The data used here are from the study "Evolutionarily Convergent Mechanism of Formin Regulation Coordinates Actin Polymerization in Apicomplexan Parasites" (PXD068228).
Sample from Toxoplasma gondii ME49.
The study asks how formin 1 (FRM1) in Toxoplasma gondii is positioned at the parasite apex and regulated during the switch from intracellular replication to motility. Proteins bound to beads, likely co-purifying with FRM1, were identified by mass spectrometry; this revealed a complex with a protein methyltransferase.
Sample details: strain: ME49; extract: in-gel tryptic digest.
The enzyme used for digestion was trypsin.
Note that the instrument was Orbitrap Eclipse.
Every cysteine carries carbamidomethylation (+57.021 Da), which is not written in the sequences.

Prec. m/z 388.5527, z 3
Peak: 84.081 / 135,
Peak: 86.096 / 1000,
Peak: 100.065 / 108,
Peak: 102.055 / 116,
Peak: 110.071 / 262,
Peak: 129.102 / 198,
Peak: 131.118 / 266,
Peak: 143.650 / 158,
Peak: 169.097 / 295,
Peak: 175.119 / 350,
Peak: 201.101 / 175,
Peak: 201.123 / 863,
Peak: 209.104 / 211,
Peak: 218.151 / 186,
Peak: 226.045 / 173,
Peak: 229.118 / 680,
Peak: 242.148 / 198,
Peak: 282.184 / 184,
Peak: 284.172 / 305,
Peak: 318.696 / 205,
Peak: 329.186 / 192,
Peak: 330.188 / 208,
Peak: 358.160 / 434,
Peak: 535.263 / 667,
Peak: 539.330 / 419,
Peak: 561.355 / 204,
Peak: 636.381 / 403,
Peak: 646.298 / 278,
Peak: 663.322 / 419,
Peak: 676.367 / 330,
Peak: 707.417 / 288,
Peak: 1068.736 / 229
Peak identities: immonium K-17 (84.081), immonium L/I (86.096), immonium E (102.055), immonium H (110.071), y1-18 (129.102), internal AP (169.097), a2 (201.123), internal AH (209.104), b2 (229.118), internal PAL (282.184), y2 (284.172), y6(2+) (318.696), b3 (358.160), y5 (539.330), y6 (636.381), y7 (707.417)
Top hit: VEEVAPALAHK
Probability correct: 0.99
Lower-ranked matches: none in contention
Calculated monoisotopic mass: 1162.6346 Da | Mass error: +1.4 ppm | Intensity explained: 59% | Bond coverage: 6 of 10 | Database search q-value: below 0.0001 | Order taken from the database: V1-E2, A7-A9, H10-K11